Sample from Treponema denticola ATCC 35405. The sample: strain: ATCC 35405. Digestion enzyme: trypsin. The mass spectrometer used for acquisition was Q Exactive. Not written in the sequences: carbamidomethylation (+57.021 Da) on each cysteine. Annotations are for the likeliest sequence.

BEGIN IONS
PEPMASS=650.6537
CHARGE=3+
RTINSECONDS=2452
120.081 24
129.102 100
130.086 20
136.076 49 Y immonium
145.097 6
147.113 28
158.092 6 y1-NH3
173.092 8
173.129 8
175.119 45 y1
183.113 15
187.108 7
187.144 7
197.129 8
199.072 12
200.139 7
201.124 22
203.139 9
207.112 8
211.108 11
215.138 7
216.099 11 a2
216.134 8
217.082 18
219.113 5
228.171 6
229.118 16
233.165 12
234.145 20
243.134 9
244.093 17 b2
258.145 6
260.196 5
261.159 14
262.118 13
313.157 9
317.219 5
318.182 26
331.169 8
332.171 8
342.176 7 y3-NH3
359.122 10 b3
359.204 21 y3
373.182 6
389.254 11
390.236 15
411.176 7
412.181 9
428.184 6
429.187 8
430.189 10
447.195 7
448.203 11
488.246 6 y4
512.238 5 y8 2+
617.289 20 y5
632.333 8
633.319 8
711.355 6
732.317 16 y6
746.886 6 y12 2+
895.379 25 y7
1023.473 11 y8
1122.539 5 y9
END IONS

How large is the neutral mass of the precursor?
1948.939 Da, the result of (m/z minus 1.00728) times 3.

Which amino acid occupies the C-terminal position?
Residue: arginine (R).

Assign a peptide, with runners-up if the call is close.
  NEDVKIEVKYDEEPSR	0.99

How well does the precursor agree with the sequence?
The m/z should be 650.6532 in theory, so the error is +0.8 ppm.

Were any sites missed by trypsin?
2 found, after K5 and K9.

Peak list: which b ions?
b2 and b3.